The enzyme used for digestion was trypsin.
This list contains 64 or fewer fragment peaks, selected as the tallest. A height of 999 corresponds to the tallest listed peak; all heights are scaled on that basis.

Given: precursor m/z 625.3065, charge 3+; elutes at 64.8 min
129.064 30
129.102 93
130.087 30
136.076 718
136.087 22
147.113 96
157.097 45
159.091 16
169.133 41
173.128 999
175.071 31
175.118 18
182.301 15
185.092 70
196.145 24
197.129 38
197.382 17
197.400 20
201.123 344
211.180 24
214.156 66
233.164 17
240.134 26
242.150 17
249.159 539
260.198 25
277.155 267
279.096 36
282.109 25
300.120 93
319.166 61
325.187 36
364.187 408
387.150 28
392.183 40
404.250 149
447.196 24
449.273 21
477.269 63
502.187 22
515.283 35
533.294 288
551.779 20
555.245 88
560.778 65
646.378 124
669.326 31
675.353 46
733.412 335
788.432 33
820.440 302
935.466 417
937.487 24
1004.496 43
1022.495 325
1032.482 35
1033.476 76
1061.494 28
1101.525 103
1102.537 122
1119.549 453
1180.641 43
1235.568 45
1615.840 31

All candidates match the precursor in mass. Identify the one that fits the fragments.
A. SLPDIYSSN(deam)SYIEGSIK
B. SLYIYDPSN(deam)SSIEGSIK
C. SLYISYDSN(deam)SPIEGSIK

SLYIYDPSN(deam)SSIEGSIK, option B. How many b and y ions match? 6 for A, 13 for B and 8 for C.

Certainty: 0.99
Peaks accounted for: y1-H2O (129.102) | y1-NH3 (130.087) | imm Y (136.076) | y1 (147.113) | internal PS-CO (157.097) | a2 (173.128) | internal SS (175.071) | internal PS (185.092) | b2 (201.123) | internal LY-CO (249.159) | y2 (260.198) | internal LY (277.155) | internal YD (279.096) | internal DPS-H2O (282.109) | internal DPS (300.120) | b3 (364.187) | internal PSN(deam)S (387.150) | internal IYD (392.183) | y4 (404.250) | a4 (449.273) | b4 (477.269) | y5-H2O (515.283) | y5 (533.294) | internal YIYD (555.245) | y6 (646.378) | y7 (733.412) | y8 (820.440) | y9 (935.466) | y10-H2O (1004.496) | y10 (1022.495) | y11-NH3 (1102.537) | y11 (1119.549)